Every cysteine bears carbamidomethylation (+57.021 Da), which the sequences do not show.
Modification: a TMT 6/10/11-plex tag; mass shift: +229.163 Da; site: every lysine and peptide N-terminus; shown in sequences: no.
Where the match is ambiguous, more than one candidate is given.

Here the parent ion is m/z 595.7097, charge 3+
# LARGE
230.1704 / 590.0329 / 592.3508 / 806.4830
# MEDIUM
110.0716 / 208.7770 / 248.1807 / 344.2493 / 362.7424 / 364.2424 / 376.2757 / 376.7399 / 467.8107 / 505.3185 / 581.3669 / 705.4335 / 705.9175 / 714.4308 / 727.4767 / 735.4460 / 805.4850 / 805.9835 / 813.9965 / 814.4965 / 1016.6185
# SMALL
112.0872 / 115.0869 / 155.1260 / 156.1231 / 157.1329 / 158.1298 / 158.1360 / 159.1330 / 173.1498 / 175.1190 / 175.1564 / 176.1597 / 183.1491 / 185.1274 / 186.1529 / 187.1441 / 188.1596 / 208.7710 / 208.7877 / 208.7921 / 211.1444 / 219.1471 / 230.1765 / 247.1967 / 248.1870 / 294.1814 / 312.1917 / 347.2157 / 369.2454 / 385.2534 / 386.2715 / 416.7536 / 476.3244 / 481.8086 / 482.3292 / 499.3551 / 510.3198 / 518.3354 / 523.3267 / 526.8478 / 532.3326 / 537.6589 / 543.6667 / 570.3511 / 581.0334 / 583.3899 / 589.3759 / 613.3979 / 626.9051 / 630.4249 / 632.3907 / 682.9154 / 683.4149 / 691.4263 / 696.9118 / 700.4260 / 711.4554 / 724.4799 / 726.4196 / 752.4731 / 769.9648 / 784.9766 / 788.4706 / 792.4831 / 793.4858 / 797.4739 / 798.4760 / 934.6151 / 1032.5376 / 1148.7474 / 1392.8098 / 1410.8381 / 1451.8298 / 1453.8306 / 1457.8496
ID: RLNRPLTLSEK (confidence 99%)
Chemical formula: C73[13C]8H143N21[15N]2O21 | Monoisotopic mass: 1784.1038 Da | Error: +1.9 ppm | Cleavages seen: 9 of 10 | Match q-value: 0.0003 | Taxon: Homo sapiens | Order taken from the database: P5-L6
Assignments: [(112.0872, "imm R-NH3"), (230.1704, "intact tag"), (294.1814, "internal-PLT-H2O"), (312.1917, "internal-PLT"), (376.2757, "y1+"), (376.7399, "b4-NH3++"), (385.2534, "b4++"), (386.2715, "b1+"), (481.8086, "b6-NH3++"), (482.3292, "b2-NH3+"), (499.3551, "b2+"), (505.3185, "y2+"), (532.3326, "b7-NH3++"), (590.0329, "parent-NH3+++"), (592.3508, "y3+"), (613.3979, "b3+"), (632.3907, "b9-NH3++"), (691.4263, "y10-H2O++"), (696.9118, "b10-NH3++"), (700.4260, "y10++"), (705.4335, "y4+"), (752.4731, "b4-NH3+"), (788.4706, "y5-H2O+"), (806.4830, "y5+"), (1016.6185, "y7+"), (1392.8098, "b10-NH3+")]

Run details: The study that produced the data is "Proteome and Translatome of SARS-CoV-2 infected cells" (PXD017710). Biological source: Homo sapiens. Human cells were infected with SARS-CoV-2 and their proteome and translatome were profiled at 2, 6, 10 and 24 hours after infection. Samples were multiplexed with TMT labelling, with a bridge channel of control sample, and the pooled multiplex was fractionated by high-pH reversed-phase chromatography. Experimental condition: run type: fraction series; material: cells; fraction: 8. The enzyme used for digestion was trypsin. Instrument: Q Exactive HF (fragmentation by HCD).